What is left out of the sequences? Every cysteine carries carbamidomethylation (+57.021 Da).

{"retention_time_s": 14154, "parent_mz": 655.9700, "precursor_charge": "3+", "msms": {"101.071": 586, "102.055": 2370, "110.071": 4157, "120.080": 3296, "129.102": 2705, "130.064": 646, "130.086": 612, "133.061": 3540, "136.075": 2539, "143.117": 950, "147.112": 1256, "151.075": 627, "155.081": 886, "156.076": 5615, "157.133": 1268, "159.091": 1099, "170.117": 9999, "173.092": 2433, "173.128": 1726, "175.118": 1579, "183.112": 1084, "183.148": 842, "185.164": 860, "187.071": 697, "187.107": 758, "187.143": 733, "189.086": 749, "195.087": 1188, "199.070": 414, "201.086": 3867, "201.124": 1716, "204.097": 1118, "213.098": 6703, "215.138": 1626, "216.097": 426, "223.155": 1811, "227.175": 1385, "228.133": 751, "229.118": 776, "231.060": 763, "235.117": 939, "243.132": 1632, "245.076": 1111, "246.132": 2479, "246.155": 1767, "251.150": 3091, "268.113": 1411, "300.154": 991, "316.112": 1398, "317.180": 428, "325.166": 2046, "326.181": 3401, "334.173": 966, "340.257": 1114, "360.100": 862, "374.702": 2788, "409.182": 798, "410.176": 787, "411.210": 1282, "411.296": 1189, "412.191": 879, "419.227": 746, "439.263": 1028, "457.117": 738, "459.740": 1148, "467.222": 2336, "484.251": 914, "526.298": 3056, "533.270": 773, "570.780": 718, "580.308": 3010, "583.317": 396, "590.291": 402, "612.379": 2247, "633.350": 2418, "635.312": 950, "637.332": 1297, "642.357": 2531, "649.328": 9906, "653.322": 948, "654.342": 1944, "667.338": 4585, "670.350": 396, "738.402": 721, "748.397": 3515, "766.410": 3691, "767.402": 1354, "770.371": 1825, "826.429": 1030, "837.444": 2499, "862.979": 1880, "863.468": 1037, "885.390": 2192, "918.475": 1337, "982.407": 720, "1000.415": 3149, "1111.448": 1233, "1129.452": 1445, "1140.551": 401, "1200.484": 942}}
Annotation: y1 156.08, y2 213.10, y3 326.18, y4 439.26, y5 526.30, y7 770.37, y8 885.39, y9 1000.42, y10 1129.45, y11 1200.48, b2 251.15, b4 467.22, b5 580.31, b6 667.34, b6++ 334.17, b7 766.41, b8 837.44, b8++ 419.23, y2-H2O 195.09, y6-H2O 637.33, y9-H2O 982.41, y10-H2O 1111.45, b6-H2O 649.33, b6-H2O++ 325.17, b7-H2O 748.40, b7-H2O++ 374.70, a2 223.16, int(AE-CO) 173.09, int(IS-CO) 173.13, int(IS-H2O) 183.11, int(SV) 187.11, int(AE) 201.09, int(IS) 201.12, int(Q[Deamidated]I-CO) 215.14, int(LL) 227.18, int(DD) 231.06, int(Q[Deamidated]I) 243.13, int(ED) 245.08, int(VAE) 300.15, int(AED) 316.11, int(EDD) 360.10, immonium E 102.06, immonium H 110.07
Call: HISQ[Deamidated]ISVAEDDDESLLGH (firm)
Formula: C82H128N22O34 | Precursor mass error: -4.1 ppm | Cleavages seen: 14 of 17 | Protein match: Adenosine 5'-monophosphoramidase HINT1 (HINT1, P49773) | Location: 59-76 | Neutral mass: 1964.888 Da | Order not fixed by the main ion series: H1-I2, S3-Q4, D12-E13

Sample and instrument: Material from Homo sapiens was analysed. Sample details: extract: multidrug inhibitor bead kinase enrichment; method: 2 m monolithic silica-C18 column, Q Exactive. The method of fragmentation was HCD.